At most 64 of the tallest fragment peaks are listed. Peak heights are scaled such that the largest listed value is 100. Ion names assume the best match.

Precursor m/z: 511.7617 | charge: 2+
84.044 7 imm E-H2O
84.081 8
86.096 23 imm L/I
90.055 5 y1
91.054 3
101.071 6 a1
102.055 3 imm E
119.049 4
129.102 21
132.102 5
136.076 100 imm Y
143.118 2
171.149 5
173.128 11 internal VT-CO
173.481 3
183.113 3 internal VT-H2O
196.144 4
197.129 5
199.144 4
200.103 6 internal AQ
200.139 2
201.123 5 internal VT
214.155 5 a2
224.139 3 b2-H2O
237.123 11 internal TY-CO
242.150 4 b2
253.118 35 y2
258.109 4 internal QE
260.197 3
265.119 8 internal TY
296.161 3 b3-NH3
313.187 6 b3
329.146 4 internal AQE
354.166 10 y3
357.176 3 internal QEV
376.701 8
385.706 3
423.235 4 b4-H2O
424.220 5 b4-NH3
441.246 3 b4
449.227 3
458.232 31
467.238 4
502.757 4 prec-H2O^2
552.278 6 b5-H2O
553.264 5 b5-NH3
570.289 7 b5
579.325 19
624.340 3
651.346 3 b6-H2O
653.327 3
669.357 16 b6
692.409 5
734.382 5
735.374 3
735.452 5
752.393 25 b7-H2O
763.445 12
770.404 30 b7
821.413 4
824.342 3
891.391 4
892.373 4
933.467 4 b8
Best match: QLAQEVTYA
Conf.: almost certain
Mods: none
Elemental formula: C45H71N11O16
Calculated monoisotopic mass: 1021.5080 Da
Mass error: +0.8 ppm
Share of listed intensity explained: 67%
Bond coverage: 7 of 8
Protein match: Vitamin K-dependent gamma-carboxylase (GGCX, P38435)
Protein positions: 715-723
Precursor neutral mass: 1021.509 Da
Order not fixed by the main ion series: Q1-L2

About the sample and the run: The biological source of the sample is Homo sapiens. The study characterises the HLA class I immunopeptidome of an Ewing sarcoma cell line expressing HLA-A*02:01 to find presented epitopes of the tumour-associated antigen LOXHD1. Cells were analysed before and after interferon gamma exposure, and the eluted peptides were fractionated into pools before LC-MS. No protease digestion was performed before the peptides were measured. Instrument and fragmentation method: Orbitrap Fusion, HCD.